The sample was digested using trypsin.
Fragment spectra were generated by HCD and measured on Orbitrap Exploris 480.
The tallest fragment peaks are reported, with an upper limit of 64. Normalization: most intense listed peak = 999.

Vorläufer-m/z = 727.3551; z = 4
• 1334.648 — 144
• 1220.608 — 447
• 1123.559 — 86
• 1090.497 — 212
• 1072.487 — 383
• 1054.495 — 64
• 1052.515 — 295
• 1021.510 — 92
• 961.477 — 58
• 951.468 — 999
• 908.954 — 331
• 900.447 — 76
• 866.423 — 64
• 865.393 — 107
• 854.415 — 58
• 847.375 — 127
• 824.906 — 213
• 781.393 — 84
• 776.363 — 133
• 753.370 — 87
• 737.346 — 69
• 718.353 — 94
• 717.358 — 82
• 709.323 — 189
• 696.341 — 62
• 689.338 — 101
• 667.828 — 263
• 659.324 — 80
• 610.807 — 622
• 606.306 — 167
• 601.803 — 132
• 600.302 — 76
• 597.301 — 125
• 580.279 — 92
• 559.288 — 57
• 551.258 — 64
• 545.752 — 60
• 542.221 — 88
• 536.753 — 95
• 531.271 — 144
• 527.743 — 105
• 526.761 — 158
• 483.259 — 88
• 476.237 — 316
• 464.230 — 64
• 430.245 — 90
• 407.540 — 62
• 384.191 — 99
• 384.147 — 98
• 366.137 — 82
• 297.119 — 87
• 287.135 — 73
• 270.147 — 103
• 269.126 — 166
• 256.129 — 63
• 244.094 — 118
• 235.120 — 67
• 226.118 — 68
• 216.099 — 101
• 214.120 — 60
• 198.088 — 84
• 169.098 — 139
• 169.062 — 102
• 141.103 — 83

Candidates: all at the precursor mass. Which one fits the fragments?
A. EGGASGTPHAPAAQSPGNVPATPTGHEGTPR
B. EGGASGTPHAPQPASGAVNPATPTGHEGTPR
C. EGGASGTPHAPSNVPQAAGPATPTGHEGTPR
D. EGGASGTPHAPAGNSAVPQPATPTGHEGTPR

Answer: B, EGGASGTPHAPQPASGAVNPATPTGHEGTPR.

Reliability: 0.99
Peak labels:
internal AP-CO: 141.103
b2-H2O: 169.062
internal AP: 169.098
internal VN: 214.120
a3: 216.099
internal PQ: 226.118
internal PH: 235.120
b3: 244.094
internal GTP: 256.129
internal PAT: 270.147
internal ASGA: 287.135
b4-H2O: 297.119
internal QPAS: 384.191
y12+++: 407.540
y4: 430.245
y9++: 476.237
internal PASGAV: 483.259
y10++: 526.761
internal PHAPQ: 531.271
b7-H2O: 542.221
b12++: 545.752
y5: 559.288
y12-H2O++: 601.803
y19+++: 606.306
y12++: 610.807
y13++: 667.828
y6: 696.341
y14++: 717.358
b17++: 737.346
y7: 753.370
y16++: 781.393
y17++: 824.906
b10-H2O: 847.375
y8: 854.415
y19-NH3++: 900.447
y19++: 908.954
y9: 951.468
y21++: 1021.510
y10: 1052.515
b12-H2O: 1072.487
b12: 1090.497
y11: 1123.559
y12: 1220.608
y13: 1334.648